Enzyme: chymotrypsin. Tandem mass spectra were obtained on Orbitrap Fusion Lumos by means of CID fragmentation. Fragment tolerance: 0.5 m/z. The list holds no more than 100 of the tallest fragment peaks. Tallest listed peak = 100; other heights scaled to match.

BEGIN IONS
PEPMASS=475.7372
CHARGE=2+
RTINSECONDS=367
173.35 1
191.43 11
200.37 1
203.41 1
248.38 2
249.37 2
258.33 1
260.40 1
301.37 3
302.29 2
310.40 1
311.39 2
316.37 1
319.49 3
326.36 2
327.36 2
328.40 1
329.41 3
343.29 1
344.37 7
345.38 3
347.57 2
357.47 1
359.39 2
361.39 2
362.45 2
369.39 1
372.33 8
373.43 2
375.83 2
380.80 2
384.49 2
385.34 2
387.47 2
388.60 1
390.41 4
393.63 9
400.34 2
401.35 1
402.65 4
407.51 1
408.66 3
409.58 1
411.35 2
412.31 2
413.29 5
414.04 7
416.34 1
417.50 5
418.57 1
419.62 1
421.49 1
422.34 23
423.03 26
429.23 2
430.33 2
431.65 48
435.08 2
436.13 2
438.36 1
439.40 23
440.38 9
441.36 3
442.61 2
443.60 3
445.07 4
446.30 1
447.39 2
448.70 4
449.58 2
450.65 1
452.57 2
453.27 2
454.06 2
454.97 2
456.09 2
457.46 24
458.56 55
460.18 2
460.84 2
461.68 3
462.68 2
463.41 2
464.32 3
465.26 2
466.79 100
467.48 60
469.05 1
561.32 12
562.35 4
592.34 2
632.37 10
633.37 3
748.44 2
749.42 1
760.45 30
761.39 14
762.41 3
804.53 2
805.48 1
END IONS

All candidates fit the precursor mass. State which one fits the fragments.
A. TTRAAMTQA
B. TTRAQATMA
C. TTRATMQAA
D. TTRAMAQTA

D, which is TTRAMAQTA. Ion types: b and y; matched: 10 for A, 7 for B, 6 for C and 14 for D.

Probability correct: 0.99
Fragment assignments: 359.39 is b3, 412.31 is b4-H2O, 413.29 is b4-NH3, 422.34 is b8-H2O++, 430.33 is b4, 466.79 is parent-H2O++, 561.32 is b5, 562.35 is b5 isotope, 632.37 is b6, 633.37 is b6 isotope, 748.44 is y7, 749.42 is y7 isotope, 760.45 is b7, 761.39 is b7 isotope